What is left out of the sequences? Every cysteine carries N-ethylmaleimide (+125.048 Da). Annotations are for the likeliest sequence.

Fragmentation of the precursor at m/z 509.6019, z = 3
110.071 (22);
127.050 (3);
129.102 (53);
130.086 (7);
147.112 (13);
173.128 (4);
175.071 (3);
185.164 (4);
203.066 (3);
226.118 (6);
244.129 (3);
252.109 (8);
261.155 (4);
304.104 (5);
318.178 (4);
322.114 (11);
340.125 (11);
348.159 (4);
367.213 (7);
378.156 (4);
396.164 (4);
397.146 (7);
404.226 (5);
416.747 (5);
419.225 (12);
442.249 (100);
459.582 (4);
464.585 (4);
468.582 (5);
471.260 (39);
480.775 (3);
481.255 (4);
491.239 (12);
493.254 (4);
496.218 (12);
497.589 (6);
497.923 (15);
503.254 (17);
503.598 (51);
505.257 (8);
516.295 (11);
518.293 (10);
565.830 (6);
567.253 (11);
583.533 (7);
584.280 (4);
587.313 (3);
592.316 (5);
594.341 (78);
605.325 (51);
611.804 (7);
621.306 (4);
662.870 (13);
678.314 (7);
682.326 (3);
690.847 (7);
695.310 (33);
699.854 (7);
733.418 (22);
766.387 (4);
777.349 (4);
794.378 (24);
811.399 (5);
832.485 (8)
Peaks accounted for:
ion	m/z
y1	147.112
y2	261.155
y3	318.178
y4	419.225
y5	518.293
y6	605.325
y7	733.418
y7(2+)	367.213
y8	832.485
y8(2+)	416.747
y9(2+)	480.775
y10(2+)	516.295
y11(2+)	565.830
y12(2+)	594.341
y13(2+)	662.870
y13(3+)	442.249
y14(3+)	471.260
b2	203.066
b3	340.125
b4	397.146
b5	496.218
b6	567.253
b7	695.310
b7(2+)	348.159
b8	794.378
b10(2+)	505.257
b14(2+)	690.847
y1-H2O	129.102
y1-NH3	130.086
y2-NH3	244.129
y6-H2O	587.313
b3-H2O	322.114
b8-NH3	777.349
b14-NH3(2+)	682.326
a2	175.071
a8	766.387
p-H2O(3+)	503.598
Imm-H	110.071
Call: DSHGVAQVKSVTGNK
Conf.: 0.99
Formula: C63H107N21O23; Precursor error: -0.7 ppm; Share of listed intensity explained: 81%; Bond coverage: 14 of 14; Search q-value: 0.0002; Precursor neutral mass: 1525.784 Da; Order not shown by the fragments: none

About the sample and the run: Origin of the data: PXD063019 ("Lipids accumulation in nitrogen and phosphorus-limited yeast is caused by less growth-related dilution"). The study covers Yarrowia lipolytica and Rhodotorula toruloides. Recorded for this sample: strain: IFO0880; material: cells; method: label-free data-dependent acquisition, Orbitrap Fusion Lumos. The proteins underwent trypsin digestion. Ion dissociation was performed by HCD.